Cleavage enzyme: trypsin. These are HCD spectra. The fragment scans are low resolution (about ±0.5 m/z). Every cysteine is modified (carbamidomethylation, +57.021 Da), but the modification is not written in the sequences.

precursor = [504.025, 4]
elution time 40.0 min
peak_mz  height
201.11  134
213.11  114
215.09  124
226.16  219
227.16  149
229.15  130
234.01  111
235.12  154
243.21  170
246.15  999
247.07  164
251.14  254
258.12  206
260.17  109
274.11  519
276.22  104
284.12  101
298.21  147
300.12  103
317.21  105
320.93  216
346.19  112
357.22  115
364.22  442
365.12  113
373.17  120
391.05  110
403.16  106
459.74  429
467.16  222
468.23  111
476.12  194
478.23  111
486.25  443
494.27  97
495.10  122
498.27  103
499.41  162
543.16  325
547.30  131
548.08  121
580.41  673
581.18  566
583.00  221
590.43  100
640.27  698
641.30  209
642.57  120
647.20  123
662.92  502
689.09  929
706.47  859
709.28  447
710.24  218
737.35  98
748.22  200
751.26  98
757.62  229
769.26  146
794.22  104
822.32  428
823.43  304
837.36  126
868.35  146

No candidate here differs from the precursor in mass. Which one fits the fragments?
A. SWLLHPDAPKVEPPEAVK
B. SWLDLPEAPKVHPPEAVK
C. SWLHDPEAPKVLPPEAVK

The answer is A. Counting the matched b and y ions gives 17 for A, 11 for B and 11 for C.

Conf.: 99%
Peak assignments:
246.15 y2
317.21 y3
543.16 y5
640.27 y6
769.26 y7
868.35 y8
547.30 y10^2+
583.00 y11^2+
689.09 y13^2+
459.74 y13^3+
757.62 y14^2+
274.11 b2
229.15 y2-17
300.12 y3-17
641.30 y6 isotope